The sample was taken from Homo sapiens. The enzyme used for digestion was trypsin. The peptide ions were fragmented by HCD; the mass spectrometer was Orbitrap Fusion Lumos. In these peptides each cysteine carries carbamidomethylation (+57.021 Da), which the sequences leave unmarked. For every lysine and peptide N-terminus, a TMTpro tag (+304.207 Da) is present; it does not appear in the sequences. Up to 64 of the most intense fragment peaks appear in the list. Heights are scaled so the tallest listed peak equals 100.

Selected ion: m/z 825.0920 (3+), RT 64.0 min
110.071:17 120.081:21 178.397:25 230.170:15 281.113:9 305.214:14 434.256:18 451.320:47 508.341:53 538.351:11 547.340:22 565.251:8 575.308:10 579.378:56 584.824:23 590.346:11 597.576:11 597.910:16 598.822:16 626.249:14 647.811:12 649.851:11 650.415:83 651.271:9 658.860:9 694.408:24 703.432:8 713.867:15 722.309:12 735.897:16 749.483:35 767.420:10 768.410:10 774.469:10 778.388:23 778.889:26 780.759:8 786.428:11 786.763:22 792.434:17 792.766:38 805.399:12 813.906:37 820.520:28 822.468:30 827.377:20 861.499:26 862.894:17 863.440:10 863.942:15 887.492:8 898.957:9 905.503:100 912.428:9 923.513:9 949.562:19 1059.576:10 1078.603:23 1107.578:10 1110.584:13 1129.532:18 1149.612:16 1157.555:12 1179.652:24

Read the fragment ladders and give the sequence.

At charge 3+, a precursor m/z of 825.0920 gives a neutral mass of 2472.254 Da.

In the y series, reading runs from the C-terminus and begins at water plus a proton (19.018):
y1 451.320: +432.302 = K(+304.21)
y2 508.341: +57.021 = G
y3 579.378: +71.037 = A
y4 650.415: +71.037 = A
y5 749.483: +99.068 = V
y6 820.520: +71.037 = A
y7 949.562: +129.042 = E
y8 1078.603: +129.041 = E
y9 1179.652: +101.049 = T
From the final y ion to the whole peptide (MH+): 1293.61 = a gap (residues unknown)

b fragments, read from the N-terminus, starting with one proton (1.007):
b1 434.256: +433.249 = E with the terminal +304.21
b2 547.340: +113.084 = L/I
b3 694.408: +147.068 = F
b4 822.468: +128.060 = Q
b 1157.555: +335.087 = a gap (residues unknown)

From b 1157.555, y 1179.652 and the neutral mass: 137.06 = H

From these steps alone: ELFQ[gap 335.087]HTEEAVAAGK. Each L may be isoleucine.

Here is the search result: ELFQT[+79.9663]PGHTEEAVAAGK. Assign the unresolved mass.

The gap of 335.087 is T[+79.9663]PG, calculated 335.088.
Whole peptide: calculated 2472.255 Da, measured 2472.254.

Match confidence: 0.99
Fragment annotation: 110.071 immonium H | 120.081 immonium F | 305.214 whole tag | 434.256 b1 | 451.320 y1 | 508.341 y2 | 547.340 b2 | 579.378 y3 | 598.822 b8-H3PO4++ | 647.811 b8++ | 649.851 y10-H2O++ | 650.415 y4 | 651.271 PGHTEE internal | 658.860 y10++ | 694.408 b3 | 713.867 b10-H3PO4++ | 735.897 y12++ | 749.483 y5 | 778.388 b11-H3PO4++ | 778.889 b11-H3PO4++ 13C | 792.434 precursor-H3PO4+++ | 792.766 precursor-H3PO4+++ 13C | 813.906 b12-H3PO4++ | 820.520 y6 | 822.468 b4 | 827.377 b11++ | 862.894 b12++ | 863.440 b13-H3PO4++ | 863.942 b13-H3PO4++ 13C | 898.957 b14-H3PO4++ | 905.503 b5-H3PO4 | 912.428 b13++ | 949.562 y7 | 1059.576 b7-H3PO4 | 1078.603 y8 | 1157.555 b7 | 1179.652 y9